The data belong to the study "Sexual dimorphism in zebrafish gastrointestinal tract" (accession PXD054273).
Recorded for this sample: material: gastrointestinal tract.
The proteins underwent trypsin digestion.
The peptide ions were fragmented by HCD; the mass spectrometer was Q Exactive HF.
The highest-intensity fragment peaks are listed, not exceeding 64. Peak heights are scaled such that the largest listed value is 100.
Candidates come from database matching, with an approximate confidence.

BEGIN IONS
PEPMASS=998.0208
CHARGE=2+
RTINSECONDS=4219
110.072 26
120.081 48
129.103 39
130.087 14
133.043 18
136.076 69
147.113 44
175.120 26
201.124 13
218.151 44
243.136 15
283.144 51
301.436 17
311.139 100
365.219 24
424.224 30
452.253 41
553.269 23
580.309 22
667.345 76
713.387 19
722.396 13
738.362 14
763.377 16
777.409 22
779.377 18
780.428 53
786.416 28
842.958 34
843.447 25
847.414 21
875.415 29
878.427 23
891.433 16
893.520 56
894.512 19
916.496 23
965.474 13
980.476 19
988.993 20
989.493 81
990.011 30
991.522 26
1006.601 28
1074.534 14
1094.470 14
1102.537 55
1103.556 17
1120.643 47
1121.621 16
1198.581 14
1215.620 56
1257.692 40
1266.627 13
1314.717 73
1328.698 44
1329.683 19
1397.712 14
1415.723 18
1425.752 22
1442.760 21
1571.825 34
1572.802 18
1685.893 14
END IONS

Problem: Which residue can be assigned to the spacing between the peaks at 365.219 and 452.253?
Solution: Spacing 87.034 -> serine (S), residue mass 87.032.

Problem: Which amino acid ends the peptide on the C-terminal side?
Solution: Lysine, i.e. K.

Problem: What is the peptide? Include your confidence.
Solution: YFIEQGHNILLSQSFAK [high, 99%]

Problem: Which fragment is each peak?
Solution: 311.14 b2; 667.35 y6; 1314.72 y12; 136.08 Imm-Y; 1215.62 b10; 893.52 y8; 1102.54 b9; 780.43 y7; 283.14 a2; 120.08 Imm-F; 1120.64 y10; 218.15 y2; 147.11 y1; 1328.70 b11; 452.25 y4; 1257.69 y11; 129.10 y1-H2O; 842.96 y15(2+); 1571.83 y14; 424.22 b3; 875.42 b7; 786.42 y14(2+); 1006.60 y9; 110.07 Imm-H; 365.22 y3; 553.27 b4; 916.50 y16(2+); 580.31 y5; 1425.75 y13-NH3; 777.41 y14-H2O(2+); 847.41 a7; 713.39 y13-NH3(2+); 1415.72 b12; 243.14 internal-IE; 1198.58 b10-NH3; 130.09 y1-NH3; 1397.71 b12-H2O; 1074.53 a9; 201.12 y2-NH3